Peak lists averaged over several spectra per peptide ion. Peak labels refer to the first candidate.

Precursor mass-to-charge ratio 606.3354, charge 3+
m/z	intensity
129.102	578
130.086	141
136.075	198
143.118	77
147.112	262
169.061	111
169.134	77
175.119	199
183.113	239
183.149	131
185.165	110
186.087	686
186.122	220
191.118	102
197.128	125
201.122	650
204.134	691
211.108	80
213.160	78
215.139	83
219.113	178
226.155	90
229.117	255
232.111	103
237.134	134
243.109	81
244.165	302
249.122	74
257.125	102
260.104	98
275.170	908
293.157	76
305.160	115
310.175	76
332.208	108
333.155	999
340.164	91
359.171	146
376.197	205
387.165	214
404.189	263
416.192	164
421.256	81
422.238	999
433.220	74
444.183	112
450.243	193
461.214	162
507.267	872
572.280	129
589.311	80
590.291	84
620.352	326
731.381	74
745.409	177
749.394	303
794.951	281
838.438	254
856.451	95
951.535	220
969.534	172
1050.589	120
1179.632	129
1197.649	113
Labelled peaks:
* 175.12 = y1+
* 186.09 = GGA internal
* 201.12 = a2+
* 211.11 = b2-H2O+
* 229.12 = b2+
* 305.16 = y2-NH3+
* 310.18 = b3-H2O+
* 333.16 = GGAF internal
* 376.20 = y3-NH3+
* 433.22 = y4-NH3+
* 450.24 = y4+
* 507.27 = y5+
* 620.35 = y6+
* 731.38 = y7-H2O+
* 745.41 = y14++
* 749.39 = y7+
* 838.44 = b8-H2O+
* 856.45 = b8+
* 969.53 = b9+
* 1050.59 = b10-H2O+
* 1179.63 = b11-H2O+
* 1197.65 = b11+
Sequence: EVVVSRGELVEIGGAFR
Estimated probability: 0.99
Also possible: -
Chemical formula: C80H133N23O25
Theoretical neutral mass: 1815.9843 Da
Intensity explained: 42%
Bonds covered: 9 of 16
Taxon: Escherichia coli
Stretches of unproven order: E1-V2, V4-E8, G14-F16

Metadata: Sample from Escherichia coli. Which fragmentation method? HCD.